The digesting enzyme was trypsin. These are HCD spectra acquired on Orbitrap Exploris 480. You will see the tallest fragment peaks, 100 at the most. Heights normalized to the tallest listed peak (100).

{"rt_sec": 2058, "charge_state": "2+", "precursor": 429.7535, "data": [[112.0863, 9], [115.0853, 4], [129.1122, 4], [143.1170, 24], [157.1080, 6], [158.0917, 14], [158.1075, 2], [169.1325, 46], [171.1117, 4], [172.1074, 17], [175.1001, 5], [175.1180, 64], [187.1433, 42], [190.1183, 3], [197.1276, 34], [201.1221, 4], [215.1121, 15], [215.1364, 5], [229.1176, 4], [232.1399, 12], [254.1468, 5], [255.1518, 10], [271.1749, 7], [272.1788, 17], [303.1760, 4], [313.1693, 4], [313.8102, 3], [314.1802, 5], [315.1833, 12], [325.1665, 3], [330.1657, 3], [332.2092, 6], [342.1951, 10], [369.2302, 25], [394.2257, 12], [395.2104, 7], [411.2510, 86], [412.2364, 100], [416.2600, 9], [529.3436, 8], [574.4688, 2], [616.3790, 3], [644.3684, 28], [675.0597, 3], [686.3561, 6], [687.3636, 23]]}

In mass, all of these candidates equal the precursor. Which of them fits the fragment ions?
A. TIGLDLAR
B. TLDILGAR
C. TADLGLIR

Select B (TLDILGAR). Looking at matched b and y ions, we get 3 for A, 7 for B and 1 for C.

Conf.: fairly confident
Peak labels: y1 175.1180, y3 303.1760, y4 416.2600, y5 529.3436, y6 644.3684, b2 215.1364, b3 330.1657, y1-H2O 157.1080, y1-NH3 158.0917, b2-H2O 197.1276, a2 187.1433, R-NH3 immonium 112.0863, R immonium 129.1122